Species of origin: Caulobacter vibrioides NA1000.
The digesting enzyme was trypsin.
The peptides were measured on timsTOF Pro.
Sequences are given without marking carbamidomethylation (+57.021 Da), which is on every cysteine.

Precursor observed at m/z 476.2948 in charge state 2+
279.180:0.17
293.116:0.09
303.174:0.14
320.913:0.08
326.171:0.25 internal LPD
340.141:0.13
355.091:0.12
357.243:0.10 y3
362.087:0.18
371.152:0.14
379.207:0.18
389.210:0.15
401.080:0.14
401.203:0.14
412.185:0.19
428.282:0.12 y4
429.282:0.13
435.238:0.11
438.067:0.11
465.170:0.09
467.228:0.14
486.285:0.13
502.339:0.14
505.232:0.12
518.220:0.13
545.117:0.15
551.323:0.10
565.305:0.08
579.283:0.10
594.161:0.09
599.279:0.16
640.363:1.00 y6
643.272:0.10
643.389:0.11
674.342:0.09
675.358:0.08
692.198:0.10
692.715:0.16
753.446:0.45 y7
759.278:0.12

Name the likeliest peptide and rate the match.
VVLPDAPLK
Estimated probability: 0.98

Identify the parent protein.
histidine kinase (cenK, A0A0H3C509), residues 162 to 170.

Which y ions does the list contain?
y3, y4, y6 and y7.

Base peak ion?
At m/z 640.363: y6, corresponding to the last 6 residues (PDAPLK), charge 1+.

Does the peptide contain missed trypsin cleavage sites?
Zero.